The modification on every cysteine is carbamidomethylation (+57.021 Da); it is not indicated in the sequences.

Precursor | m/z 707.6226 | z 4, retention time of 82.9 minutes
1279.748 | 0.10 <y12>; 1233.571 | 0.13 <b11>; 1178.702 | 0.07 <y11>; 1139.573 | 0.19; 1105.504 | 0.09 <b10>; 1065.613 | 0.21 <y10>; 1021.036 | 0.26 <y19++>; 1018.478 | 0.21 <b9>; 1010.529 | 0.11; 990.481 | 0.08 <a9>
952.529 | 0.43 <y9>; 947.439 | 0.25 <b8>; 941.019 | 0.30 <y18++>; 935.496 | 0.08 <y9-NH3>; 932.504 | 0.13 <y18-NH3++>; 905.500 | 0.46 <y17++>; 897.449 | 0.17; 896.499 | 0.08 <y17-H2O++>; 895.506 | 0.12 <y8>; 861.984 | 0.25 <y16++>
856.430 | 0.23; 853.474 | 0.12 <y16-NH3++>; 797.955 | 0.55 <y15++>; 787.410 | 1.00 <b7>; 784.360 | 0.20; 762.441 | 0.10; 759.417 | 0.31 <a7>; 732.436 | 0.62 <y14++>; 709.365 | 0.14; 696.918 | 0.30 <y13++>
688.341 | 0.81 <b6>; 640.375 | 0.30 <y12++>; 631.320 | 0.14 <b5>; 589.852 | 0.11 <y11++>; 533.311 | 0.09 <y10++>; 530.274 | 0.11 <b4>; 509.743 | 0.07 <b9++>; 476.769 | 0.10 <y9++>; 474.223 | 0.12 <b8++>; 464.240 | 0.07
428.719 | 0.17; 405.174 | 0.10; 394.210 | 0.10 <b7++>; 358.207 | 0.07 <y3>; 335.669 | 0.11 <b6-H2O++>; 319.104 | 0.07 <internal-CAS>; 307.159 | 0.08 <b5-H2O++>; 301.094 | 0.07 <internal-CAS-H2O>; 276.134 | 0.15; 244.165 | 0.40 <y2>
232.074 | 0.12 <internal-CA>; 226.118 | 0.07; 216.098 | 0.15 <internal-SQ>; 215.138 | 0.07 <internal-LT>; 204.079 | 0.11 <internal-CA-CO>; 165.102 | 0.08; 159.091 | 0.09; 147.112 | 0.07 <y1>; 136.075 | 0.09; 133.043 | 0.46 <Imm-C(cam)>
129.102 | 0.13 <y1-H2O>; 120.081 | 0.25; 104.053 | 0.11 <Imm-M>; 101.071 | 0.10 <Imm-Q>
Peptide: RLEMTGVCASQMALTLLGGPNRLNPK
Confidence: 0.99
Modified residues: only the fixed ones | Calculated mass: 2826.4667 Da | Mass error: -1.9 ppm | Explained intensity: 82% | Backbone bonds with an ion: 18 of 25 | Protein: Enhancer of mRNA-decapping protein 3 (EDC3, Q96F86) | Protein positions: 304-329 | Taxon: Homo sapiens | Measured neutral mass: 2826.461 Da | Residues whose order the peaks leave open: R1-M4, G19-L23

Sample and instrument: The sample material stems from Homo sapiens. Conditions of this sample: extract: whole proteome; method: triplex SILAC (light/medium/heavy), basic reversed-phase fractionation, Q Exactive; silac mix: light lenalidomide 1 uM, medium lenalidomide 10 uM, heavy DMSO; fraction: 11. The protease used was trypsin. Fragmented by HCD.